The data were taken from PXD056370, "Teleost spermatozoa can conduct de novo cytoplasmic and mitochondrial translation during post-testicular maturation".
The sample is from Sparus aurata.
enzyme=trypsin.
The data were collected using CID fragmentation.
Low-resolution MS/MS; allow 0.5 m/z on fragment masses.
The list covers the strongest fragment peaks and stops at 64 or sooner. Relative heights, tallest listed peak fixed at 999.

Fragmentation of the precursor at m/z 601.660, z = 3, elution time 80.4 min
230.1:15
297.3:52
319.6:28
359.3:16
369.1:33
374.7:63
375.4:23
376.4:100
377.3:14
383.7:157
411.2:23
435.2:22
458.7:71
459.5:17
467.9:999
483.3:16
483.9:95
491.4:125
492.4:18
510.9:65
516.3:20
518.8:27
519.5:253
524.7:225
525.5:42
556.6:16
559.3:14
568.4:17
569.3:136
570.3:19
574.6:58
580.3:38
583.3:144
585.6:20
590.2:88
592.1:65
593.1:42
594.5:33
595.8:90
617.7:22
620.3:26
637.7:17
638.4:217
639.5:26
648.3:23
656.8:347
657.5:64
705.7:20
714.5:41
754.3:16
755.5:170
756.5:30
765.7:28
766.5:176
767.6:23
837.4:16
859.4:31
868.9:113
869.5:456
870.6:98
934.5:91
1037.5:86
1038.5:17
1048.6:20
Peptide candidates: {"[+229.1629]-EPISVNPAQM[+15.9949]DK[+229.1629]": "very high, 99%"}
Chemical formula: C72[13C]8H133N17[15N]2O25S | Intensity explained: 76% | Cleavages seen: 8 of 11 | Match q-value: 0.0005 | Protein match: Carbonic anhydrase (cahz, A0A671VMP8) | Protein positions: 213-224 | Species: Sparus aurata | Precursor neutral mass: 1801.958 Da
Ion assignments:
230.1:15 <?>
297.3:52 <?>
319.6:28 <?>
359.3:16 <?>
369.1:33 <?>
374.7:63 <?>
375.4:23 <?>
376.4:100 <y1>
377.3:14 <y1+i>
383.7:157 <y4(2+)>
411.2:23 <?>
435.2:22 <?>
458.7:71 <?>
459.5:17 <?>
467.9:999 <y6(2+)>
483.3:16 <?>
483.9:95 <b7(2+)>
491.4:125 <y2>
492.4:18 <y2+i>
510.9:65 <?>
516.3:20 <?>
518.8:27 <?>
519.5:253 <b8(2+)>
524.7:225 <y7(2+)>
525.5:42 <?>
556.6:16 <?>
559.3:14 <?>
568.4:17 <?>
569.3:136 <b3>
570.3:19 <b3+i>
574.6:58 <?>
580.3:38 <?>
583.3:144 <b9(2+)>
585.6:20 <?>
590.2:88 <?>
592.1:65 <?>
593.1:42 <?>
594.5:33 <?>
595.8:90 <parent-18(3+)>
617.7:22 <?>
620.3:26 <y3-18>
637.7:17 <?>
638.4:217 <y3>
639.5:26 <y3+i>
648.3:23 <?>
656.8:347 <b10(2+)>
657.5:64 <?>
705.7:20 <?>
714.5:41 <?>
754.3:16 <?>
755.5:170 <b5>
756.5:30 <b5+i>
765.7:28 <?>
766.5:176 <y4>
767.6:23 <y4+i>
837.4:16 <?>
859.4:31 <?>
868.9:113 <?>
869.5:456 <b6>
870.6:98 <b6+i>
934.5:91 <y6>
1037.5:86 <b8>
1038.5:17 <b8+i>
1048.6:20 <y7>